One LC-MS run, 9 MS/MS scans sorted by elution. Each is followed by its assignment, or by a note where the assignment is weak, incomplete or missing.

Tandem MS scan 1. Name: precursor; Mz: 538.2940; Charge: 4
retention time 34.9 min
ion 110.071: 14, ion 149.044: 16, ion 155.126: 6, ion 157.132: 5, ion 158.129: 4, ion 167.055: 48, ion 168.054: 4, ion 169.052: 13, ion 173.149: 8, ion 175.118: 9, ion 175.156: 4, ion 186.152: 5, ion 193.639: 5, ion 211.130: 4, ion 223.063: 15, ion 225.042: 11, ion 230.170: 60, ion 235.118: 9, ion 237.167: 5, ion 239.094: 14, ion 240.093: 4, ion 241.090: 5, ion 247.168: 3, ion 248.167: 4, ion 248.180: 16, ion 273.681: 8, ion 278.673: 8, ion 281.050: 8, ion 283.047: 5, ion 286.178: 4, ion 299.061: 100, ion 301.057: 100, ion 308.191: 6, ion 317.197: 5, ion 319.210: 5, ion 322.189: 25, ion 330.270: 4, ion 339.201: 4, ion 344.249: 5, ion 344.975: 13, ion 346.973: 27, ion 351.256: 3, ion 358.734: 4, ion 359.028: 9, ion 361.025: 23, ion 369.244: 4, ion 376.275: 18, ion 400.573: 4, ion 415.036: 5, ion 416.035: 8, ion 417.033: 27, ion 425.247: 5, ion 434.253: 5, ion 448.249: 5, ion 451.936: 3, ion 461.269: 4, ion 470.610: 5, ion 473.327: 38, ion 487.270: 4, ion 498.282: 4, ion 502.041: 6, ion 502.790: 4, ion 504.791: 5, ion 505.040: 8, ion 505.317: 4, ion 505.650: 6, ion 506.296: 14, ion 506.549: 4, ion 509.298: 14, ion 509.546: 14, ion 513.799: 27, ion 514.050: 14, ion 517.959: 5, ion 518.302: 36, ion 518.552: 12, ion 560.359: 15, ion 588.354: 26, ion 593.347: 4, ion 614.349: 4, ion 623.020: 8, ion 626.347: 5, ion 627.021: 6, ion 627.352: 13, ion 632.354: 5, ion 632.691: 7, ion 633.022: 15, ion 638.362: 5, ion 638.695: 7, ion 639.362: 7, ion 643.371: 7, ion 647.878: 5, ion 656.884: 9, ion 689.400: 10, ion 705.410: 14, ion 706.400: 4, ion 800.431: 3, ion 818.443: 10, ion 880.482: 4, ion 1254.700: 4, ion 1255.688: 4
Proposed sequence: (+229.16)-RTS(+79.97)SPHK(+229.16)EESPK(+229.16) [0.50] / (+229.16)-RTSS(+79.97)PHK(+229.16)EESPK(+229.16) [0.25] / (+229.16)-RT(+79.97)SSPHK(+229.16)EESPK(+229.16) [0.20]
Marked peaks, taking the likeliest candidate: 230.170 (whole tag); 473.327 (y2); 513.799 (p-H3PO4⁴⁺); 588.354 (y6²⁺); 322.189 (b4-H3PO4²⁺); 376.275 (y1); 560.359 (y3); 514.050 (p-H3PO4⁴⁺ iso1); 110.071 (immonium H); 705.410 (y8²⁺); 689.400 (y4); 818.443 (y5); 656.884 (y7²⁺); 278.673 (b3-H3PO4²⁺); 643.371 (b4-H3PO4); 193.639 (b1²⁺); 237.167 (y2²⁺); 470.610 (y8³⁺); 647.878 (y7-H2O²⁺); 800.431 (y5-H2O)

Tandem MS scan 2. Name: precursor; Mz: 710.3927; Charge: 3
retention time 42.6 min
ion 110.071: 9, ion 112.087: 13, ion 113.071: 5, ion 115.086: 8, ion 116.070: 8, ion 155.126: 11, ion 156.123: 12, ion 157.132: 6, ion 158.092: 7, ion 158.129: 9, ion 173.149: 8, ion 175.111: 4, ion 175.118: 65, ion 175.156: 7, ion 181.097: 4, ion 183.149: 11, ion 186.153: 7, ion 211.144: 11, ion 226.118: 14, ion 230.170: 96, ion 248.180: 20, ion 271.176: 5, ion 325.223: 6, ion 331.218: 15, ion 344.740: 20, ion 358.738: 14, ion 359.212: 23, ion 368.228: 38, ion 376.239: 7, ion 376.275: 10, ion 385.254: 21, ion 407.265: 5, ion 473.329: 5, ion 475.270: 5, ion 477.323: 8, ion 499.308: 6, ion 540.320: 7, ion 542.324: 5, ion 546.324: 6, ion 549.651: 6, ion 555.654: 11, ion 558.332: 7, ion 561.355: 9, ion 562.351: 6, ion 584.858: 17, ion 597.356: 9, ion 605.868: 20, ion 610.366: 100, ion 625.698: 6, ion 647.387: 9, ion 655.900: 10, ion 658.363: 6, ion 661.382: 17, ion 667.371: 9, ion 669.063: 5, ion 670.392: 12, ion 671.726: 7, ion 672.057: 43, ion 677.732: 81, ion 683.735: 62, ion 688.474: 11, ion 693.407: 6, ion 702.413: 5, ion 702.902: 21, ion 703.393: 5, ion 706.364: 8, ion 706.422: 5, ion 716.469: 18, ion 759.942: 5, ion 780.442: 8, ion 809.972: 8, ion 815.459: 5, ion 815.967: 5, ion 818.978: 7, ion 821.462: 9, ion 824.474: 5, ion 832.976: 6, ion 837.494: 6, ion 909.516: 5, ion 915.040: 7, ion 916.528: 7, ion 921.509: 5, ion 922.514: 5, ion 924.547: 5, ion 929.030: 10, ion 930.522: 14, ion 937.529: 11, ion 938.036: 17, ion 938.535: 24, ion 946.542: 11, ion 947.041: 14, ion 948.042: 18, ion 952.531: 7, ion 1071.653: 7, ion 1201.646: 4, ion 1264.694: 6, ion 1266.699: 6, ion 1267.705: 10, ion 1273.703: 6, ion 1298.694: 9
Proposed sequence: (+229.16)-EK(+229.16)PPSGRQT(+79.97)PQPLR [0.99]
Marked peaks: 610.366 (y5); 230.170 (whole tag); 677.732 (p-H3PO4³⁺); 175.118 (y1); 368.228 (y3-NH3); 359.212 (b1); 385.254 (y3); 605.868 (b7²⁺); 716.469 (b2); 661.382 (b8-NH3²⁺); 331.218 (a1); 358.738 (b2²⁺); 112.087 (immonium R-NH3); 688.474 (a2); 929.030 (b13-H3PO4²⁺); 597.356 (b7-NH3²⁺); 821.462 (y7-H3PO4); 158.092 (y1-NH3); 693.407 (y6-H3PO4); 499.308 (b5²⁺); 658.363 (y12-H3PO4²⁺); 407.265 (b3²⁺); 759.942 (b10-H3PO4²⁺); 271.176 (y2-NH3)

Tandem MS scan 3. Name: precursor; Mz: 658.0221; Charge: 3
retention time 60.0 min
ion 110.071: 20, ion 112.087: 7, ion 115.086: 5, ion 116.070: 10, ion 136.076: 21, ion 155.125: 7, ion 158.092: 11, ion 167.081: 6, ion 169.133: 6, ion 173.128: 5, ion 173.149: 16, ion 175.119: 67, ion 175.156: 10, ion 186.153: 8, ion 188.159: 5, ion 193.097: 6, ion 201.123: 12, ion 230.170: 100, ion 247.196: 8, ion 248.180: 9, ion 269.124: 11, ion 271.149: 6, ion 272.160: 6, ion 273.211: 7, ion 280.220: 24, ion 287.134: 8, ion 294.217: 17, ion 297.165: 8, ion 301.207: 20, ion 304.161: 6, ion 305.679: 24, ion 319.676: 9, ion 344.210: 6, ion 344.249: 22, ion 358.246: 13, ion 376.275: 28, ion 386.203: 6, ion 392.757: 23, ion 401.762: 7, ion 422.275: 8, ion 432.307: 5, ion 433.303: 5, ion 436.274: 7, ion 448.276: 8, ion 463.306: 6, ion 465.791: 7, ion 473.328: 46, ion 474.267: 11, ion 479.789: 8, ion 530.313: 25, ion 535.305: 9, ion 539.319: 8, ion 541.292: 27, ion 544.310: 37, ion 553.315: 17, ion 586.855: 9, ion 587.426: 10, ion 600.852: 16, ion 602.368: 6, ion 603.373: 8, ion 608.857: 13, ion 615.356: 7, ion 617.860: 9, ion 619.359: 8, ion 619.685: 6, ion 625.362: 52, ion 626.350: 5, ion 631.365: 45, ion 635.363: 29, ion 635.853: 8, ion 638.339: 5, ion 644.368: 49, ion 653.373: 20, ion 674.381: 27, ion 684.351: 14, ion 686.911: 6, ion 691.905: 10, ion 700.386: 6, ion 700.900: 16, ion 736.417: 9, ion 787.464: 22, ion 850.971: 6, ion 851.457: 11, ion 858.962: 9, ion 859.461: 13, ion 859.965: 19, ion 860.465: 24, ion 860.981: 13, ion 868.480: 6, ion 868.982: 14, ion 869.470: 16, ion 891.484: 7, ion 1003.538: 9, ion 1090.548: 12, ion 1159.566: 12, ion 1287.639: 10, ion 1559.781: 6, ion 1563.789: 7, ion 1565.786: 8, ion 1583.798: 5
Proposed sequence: (+229.16)-K(+229.16)QS(+79.97)SSEISLAVER [0.55] / (+229.16)-K(+229.16)QSS(+79.97)SEISLAVER [0.45]
Marked peaks, taking the likeliest candidate: 230.170 (whole tag); 175.119 (y1); 625.362 (p-H3PO4³⁺); 644.368 (b8-H3PO4²⁺); 544.310 (b6-H3PO4²⁺); 674.381 (y6); 392.757 (b3-H3PO4²⁺); 787.464 (y7); 294.217 (b1²⁺); 600.852 (b7-H3PO4²⁺); 684.351 (b8-H2O²⁺); 358.246 (b2²⁺); 158.092 (y1-NH3); 474.267 (y4); 587.426 (b1); 1003.538 (y9); 287.134 (y2-NH3); 479.789 (b5-H3PO4²⁺); 112.087 (immonium R-NH3); 436.274 (b4-H3PO4²⁺); 304.161 (y2); 386.203 (y3-NH3); 272.160 (int(SLA))

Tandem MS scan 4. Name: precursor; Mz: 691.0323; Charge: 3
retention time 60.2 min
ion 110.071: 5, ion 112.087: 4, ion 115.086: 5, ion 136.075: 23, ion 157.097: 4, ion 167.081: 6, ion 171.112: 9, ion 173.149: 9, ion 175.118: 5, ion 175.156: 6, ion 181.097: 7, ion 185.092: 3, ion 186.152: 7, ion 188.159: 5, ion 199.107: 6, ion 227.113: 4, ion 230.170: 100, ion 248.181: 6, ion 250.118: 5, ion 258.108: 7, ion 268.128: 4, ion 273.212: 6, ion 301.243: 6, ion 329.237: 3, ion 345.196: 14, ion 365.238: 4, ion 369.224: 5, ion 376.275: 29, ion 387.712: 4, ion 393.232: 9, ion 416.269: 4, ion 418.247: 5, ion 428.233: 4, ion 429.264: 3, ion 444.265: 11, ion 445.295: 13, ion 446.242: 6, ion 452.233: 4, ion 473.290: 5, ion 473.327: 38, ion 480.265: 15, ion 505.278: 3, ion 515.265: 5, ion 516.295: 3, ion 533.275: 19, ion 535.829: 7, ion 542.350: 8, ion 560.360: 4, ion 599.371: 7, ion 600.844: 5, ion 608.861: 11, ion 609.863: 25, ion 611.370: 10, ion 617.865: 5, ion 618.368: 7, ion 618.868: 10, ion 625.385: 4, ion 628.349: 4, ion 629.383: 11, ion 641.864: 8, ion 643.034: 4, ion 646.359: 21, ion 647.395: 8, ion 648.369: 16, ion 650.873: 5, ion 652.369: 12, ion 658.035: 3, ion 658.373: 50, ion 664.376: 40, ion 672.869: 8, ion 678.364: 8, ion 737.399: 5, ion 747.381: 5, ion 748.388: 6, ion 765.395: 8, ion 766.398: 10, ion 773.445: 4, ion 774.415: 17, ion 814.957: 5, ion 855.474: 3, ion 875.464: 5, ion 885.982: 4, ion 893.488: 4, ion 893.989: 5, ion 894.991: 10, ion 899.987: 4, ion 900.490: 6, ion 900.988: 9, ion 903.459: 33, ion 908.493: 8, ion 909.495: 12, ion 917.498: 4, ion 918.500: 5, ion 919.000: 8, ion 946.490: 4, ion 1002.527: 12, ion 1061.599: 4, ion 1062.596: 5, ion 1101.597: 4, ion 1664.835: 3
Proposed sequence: (+229.16)-DTSIQEVVSRPSS(+79.97)K(+229.16) [0.85] / (+229.16)-DTSIQEVVSRPS(+79.97)SK(+229.16) [0.05] / (+229.16)-DTSIQEVVS(+79.97)RPSSK(+229.16) [0.05]
Marked peaks, taking the likeliest candidate: 230.170 (whole tag); 658.373 (p-H3PO4³⁺); 664.376 (y10-H3PO4²⁺); 903.459 (b6); 376.275 (y1); 646.359 (b4); 533.275 (b3); 774.415 (b5); 345.196 (b1); 445.295 (y2-H3PO4); 1002.527 (b7); 629.383 (y4-H3PO4); 672.869 (b10²⁺); 618.368 (a4); 535.829 (y8-H3PO4²⁺); 446.242 (b2); 814.957 (y13-H3PO4²⁺); 515.265 (b3-H2O); 418.247 (a2); 875.464 (a6); 112.087 (immonium R-NH3); 428.233 (b2-H2O); 628.349 (b4-H2O); 1101.597 (b8); 505.278 (a3)

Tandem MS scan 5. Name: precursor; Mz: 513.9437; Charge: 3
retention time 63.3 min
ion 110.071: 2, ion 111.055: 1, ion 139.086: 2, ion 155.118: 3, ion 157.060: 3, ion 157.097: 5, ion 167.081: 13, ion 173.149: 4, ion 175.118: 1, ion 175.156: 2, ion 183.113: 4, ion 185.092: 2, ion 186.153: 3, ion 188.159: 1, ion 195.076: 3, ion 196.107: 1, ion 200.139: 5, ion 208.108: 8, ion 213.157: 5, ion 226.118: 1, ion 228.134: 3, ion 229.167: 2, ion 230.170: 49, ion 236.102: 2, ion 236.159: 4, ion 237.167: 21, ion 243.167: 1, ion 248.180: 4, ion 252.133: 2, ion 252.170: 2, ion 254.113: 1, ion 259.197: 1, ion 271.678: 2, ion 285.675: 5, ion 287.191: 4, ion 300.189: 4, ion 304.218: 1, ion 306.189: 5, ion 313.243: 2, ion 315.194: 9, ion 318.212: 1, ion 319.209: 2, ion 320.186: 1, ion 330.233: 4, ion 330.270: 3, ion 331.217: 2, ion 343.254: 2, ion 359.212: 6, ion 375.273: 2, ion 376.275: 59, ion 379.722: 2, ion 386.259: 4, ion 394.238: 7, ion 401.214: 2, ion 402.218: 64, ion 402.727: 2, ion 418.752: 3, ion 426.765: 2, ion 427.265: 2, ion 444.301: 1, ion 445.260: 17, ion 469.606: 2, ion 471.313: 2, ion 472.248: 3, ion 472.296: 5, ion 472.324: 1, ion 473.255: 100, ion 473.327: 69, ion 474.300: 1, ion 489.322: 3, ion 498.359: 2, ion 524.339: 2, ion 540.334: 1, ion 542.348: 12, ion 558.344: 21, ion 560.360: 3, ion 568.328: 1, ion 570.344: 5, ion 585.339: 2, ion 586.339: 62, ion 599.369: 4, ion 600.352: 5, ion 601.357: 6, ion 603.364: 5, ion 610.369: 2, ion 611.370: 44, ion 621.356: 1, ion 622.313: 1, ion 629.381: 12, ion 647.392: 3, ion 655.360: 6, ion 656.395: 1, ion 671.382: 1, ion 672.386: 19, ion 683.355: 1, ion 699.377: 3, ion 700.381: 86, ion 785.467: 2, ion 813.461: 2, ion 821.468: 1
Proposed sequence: (+229.16)-GDALNLSS(+79.97)PK(+229.16) [0.85] / (+229.16)-GDALNLS(+79.97)SPK(+229.16) [0.15]
Marked peaks, taking the likeliest candidate: 473.255 (b3); 700.381 (b5); 473.327 (y2); 402.218 (b2); 586.339 (b4); 376.275 (y1); 230.170 (whole tag); 558.344 (a4); 237.167 (y2²⁺); 672.386 (a5); 445.260 (a3); 629.381 (y4-H3PO4); 542.348 (y3-H3PO4); 315.194 (y4-H3PO4²⁺); 200.139 (int(LN-CO)); 287.191 (b1); 228.134 (int(LN)); 813.461 (b6); 271.678 (y3-H3PO4²⁺); 785.467 (a6); 683.355 (b5-NH3); 259.197 (a1); 568.328 (b4-H2O); 622.313 (y3-H2O)

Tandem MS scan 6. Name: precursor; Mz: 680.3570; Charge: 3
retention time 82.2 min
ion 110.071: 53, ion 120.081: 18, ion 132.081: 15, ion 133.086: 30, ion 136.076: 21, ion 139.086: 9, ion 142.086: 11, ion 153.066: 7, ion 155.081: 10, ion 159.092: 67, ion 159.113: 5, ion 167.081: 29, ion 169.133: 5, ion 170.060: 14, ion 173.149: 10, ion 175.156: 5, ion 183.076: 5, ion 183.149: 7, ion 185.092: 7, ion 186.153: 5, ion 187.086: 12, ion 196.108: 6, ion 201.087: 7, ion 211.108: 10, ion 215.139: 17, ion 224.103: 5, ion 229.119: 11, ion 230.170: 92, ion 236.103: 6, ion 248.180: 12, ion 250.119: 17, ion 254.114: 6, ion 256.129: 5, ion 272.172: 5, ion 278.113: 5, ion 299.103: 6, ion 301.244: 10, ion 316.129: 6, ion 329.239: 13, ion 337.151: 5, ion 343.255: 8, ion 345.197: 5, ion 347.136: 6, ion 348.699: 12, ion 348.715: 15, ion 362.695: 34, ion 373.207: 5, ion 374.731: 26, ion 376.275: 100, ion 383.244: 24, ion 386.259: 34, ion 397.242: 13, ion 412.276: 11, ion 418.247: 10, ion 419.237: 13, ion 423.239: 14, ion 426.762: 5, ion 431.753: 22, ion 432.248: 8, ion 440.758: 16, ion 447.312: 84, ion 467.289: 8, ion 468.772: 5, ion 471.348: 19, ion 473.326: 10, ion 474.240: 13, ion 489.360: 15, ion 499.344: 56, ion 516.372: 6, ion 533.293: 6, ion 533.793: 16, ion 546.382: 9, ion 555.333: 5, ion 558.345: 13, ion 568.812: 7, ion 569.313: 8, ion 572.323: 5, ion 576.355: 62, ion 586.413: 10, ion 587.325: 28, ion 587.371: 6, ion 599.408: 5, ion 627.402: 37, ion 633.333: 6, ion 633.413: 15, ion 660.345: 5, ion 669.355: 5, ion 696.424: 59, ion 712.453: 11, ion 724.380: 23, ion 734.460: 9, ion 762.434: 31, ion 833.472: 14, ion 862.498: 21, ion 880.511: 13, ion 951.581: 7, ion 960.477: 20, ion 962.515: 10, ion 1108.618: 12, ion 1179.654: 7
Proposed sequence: (+229.16)-VGLQS(+79.97)PSVEAWEAK(+229.16) [0.99]
Marked peaks: 376.275 (y1); 230.170 (whole tag); 447.312 (y2); 159.092 (immonium W); 576.355 (y3); 696.424 (b5-H3PO4); 499.344 (b3); 627.402 (b4); 386.259 (b2); 762.434 (y4); 960.477 (b7-H2O); 471.348 (a3); 833.472 (y5); 329.239 (b1); 558.345 (y3-H2O); 880.511 (b7-H3PO4); 1108.618 (b9-H3PO4); 301.244 (a1); 962.515 (y6); 1179.654 (b10-H3PO4); 373.207 (y4-NH3²⁺); 599.408 (a4)

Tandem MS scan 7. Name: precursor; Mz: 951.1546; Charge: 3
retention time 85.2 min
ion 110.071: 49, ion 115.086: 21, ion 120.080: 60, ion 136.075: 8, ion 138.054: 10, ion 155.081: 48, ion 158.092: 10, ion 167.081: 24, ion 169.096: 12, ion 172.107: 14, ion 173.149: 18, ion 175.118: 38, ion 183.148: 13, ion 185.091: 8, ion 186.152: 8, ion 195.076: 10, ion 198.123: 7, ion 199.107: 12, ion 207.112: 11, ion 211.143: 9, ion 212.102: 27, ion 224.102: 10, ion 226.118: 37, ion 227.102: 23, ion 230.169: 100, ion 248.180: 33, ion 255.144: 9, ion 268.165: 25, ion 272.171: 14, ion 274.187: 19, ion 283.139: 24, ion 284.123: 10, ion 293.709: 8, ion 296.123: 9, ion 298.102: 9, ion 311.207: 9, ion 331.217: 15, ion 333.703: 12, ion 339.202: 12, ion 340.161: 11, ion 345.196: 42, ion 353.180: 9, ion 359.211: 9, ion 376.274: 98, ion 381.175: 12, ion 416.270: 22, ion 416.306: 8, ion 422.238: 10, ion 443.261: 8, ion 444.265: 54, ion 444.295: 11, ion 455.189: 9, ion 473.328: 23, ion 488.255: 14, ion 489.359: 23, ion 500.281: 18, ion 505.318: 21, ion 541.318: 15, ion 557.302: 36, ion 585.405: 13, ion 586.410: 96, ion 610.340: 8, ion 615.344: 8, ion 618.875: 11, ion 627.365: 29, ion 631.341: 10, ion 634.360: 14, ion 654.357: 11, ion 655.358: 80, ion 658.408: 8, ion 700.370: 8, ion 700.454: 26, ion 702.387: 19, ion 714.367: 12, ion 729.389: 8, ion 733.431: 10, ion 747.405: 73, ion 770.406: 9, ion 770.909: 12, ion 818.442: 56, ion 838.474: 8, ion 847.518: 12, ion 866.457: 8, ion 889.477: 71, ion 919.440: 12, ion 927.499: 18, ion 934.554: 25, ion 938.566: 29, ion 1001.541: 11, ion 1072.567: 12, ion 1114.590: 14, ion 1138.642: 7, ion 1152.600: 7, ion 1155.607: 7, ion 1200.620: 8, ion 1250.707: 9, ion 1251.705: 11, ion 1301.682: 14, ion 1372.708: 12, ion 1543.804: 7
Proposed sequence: (+229.16)-TLSTDAAPQPGLATQAYS(+79.97)LVGPEVR [0.99]
Marked peaks: 230.169 (whole tag); 747.405 (b5); 889.477 (b7); 818.442 (b6); 175.118 (y1); 557.302 (y5); 268.165 (int(PGL)); 283.139 (int(QPG)); 274.187 (y2); 500.281 (y4); 331.217 (b1); 1114.590 (b9); 1301.682 (y12-H3PO4); 1372.708 (y13-H3PO4); 339.202 (int(PGLA)); 1072.567 (y10-H3PO4); 1001.541 (y9-H3PO4); 284.123 (int(GPE)); 158.092 (y1-NH3); 136.075 (immonium Y); 729.389 (b5-H2O); 838.474 (y8-H3PO4); 416.306 (a2)

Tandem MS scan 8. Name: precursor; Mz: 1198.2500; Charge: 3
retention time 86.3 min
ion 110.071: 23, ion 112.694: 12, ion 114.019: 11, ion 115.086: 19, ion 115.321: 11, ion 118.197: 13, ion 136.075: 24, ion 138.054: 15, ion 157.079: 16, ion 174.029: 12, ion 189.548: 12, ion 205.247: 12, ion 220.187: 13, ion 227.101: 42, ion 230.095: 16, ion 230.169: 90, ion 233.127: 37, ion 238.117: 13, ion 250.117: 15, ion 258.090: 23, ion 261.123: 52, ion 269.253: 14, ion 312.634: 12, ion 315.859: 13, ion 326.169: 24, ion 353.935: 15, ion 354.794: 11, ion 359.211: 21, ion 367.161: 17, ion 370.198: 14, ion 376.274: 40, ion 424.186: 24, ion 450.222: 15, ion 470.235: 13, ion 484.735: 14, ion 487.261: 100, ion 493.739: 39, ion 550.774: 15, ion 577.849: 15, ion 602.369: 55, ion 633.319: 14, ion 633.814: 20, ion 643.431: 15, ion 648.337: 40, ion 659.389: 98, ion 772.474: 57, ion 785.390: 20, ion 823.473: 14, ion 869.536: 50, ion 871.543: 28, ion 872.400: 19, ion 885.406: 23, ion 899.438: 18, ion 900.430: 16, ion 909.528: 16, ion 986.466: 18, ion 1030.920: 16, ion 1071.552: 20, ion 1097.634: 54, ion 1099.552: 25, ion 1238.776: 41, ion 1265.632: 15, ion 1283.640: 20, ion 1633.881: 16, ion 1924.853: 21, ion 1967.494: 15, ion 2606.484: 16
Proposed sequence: (+229.16)-ETTSHNSLTT(+79.97)PC(+57.02)YTPYYVAPEVLGPEK(+229.16) [0.30] / (+229.16)-ETTSHNSLTTPC(+57.02)YT(+79.97)PYYVAPEVLGPEK(+229.16) [0.20] / (+229.16)-ETTSHNSLTTPC(+57.02)YTPYY(+79.97)VAPEVLGPEK(+229.16) [0.15] / (+229.16)-ETTSHNSLTTPC(+57.02)YTPY(+79.97)YVAPEVLGPEK(+229.16) [0.15]
Marked peaks, taking the likeliest candidate: 659.389 (y4); 230.169 (whole tag); 772.474 (y5); 602.369 (y3); 1097.634 (y8); 376.274 (y1); 648.337 (b4); 493.739 (b7²⁺); 871.543 (y6); 1099.552 (b8); 136.075 (immonium Y); 326.169 (int(PEV)); 424.186 (int(PYY)); 110.071 (immonium H); 359.211 (b1); 1283.640 (b10-H3PO4); 785.390 (b5); 1071.552 (a8); 986.466 (b7); 899.438 (b6); 450.222 (b6²⁺); 484.735 (b7-H2O²⁺)

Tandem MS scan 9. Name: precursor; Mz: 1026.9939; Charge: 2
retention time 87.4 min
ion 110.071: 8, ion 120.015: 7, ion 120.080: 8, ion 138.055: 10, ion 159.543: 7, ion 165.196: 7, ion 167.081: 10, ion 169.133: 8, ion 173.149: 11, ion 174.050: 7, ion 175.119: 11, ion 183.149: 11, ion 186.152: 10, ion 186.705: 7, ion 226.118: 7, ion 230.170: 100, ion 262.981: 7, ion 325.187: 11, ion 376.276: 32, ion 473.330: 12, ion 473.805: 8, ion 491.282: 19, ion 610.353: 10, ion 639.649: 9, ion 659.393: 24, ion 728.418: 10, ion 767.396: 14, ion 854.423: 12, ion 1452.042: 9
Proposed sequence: (+229.16)-FNFESFPES(+79.97)PGEK(+229.16) [0.99]
Marked peaks: 230.170 (whole tag); 376.276 (y1); 659.393 (y4); 491.282 (b2); 767.396 (b4); 854.423 (b5); 728.418 (y5-H3PO4); 610.353 (a3); 120.080 (immonium F)

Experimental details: Species of origin: Homo sapiens. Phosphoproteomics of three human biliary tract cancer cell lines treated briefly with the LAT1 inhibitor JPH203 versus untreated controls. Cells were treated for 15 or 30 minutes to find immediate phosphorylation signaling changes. Peptides were generated by digestion with trypsin. Analysis was carried out on Q Exactive.